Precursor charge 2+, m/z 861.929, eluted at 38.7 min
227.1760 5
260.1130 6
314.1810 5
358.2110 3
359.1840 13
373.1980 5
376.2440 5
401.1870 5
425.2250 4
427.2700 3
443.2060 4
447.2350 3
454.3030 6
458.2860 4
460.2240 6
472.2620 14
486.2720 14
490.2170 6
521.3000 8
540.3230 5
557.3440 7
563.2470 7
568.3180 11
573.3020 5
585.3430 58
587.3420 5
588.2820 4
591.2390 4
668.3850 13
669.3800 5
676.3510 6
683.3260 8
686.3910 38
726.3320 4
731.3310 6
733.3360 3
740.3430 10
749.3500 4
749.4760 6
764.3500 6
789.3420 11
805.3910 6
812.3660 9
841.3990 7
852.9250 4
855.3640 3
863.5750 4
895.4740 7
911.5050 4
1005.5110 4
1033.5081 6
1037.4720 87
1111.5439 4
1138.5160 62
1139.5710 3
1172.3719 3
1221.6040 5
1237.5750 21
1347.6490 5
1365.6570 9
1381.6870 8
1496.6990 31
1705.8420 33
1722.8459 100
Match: LIMQVTPQSDYWNK, very strong
Molecular formula: C78H119N19O23S | Monoisotopic mass: 1721.8447 Da | Bonds covered: 8 of 13 | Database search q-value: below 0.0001 | Protein's organism: Flavobacterium johnsoniae | Order not shown by the fragments: P7-Q8, S9-Y11, W12-K14
Marked peaks: 447.24 is y3 | 812.37 is y6 | 1037.47 is y8 | 1138.52 is y9 | 1237.58 is y10 | 1365.66 is y11 | 683.33 is y11++ | 1496.70 is y12 | 805.39 is y13++ | 227.18 is b2 | 358.21 is b3 | 486.27 is b4 | 585.34 is b5 | 686.39 is b6 | 911.51 is b8 | 1347.65 is y11-H2O | 740.34 is y12-NH3++ | 568.32 is b5-NH3 | 668.39 is b6-H2O | 852.93 is precursor-H2O++ | 1722.85 is precursor | 460.22 is internal MQVT | 472.26 is internal IMQV | 591.24 is internal PQSDY

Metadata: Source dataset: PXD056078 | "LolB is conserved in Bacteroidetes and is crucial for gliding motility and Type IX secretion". The sample was sourced from Flavobacterium johnsoniae. Protease used: trypsin. These spectra were measured on timsTOF Pro.